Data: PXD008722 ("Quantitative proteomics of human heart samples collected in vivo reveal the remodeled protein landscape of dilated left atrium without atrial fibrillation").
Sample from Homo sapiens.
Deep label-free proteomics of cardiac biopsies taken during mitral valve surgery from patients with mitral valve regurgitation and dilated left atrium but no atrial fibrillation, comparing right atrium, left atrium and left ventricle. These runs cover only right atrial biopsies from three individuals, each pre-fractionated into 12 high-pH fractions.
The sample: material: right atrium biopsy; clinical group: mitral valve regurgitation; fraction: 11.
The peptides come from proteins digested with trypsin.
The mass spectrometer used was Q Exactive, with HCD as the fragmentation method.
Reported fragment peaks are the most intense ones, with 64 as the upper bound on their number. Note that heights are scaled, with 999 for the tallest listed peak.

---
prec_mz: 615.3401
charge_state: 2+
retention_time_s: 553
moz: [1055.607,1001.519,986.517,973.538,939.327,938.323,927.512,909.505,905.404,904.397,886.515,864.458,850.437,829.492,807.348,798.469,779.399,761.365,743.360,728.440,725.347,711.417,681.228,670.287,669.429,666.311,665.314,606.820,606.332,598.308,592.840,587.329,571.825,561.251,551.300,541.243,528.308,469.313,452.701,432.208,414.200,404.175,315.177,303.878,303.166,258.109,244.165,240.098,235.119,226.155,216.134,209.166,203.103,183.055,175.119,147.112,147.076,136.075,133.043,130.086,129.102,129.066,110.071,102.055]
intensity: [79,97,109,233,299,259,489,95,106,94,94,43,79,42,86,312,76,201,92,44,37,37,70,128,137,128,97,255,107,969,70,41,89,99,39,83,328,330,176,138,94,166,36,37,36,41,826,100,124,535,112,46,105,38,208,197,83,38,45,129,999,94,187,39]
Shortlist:
1) SSKEESLPKPK 99%
Mods: none; Explained intensity: 55%; Cleavages seen: 8 of 10; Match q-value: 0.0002; Protein: MICOS complex subunit MIC27 (APOOL, Q6UXV4); Location: 186-196; Species: Homo sapiens; Order taken from the database: S6-L7, P8-K9
Ions assigned: 147.112 is y1 +K, 244.165 is y2 +P, 469.313 is y4 +PK, 669.429 is y6 +SL, 798.469 is y7 +E, 927.512 is y8 +E, 1055.607 is y9 +K, 528.308 is y9++, 571.825 is y10++ +S, 303.166 is b3 +SSK, 432.208 is b4 +E, 561.251 is b5 +E, 761.365 is b7 +SL, 986.517 is b9 +PK, 129.102 is y1-H2O, 130.086 is y1-NH3, 226.155 is y2-H2O, 909.505 is y8-H2O, 414.200 is b4-H2O, 743.360 is b7-H2O, 147.076 is a2, 606.332 is parent-H2O++, 606.820 is parent-NH3++, 102.055 is immonium E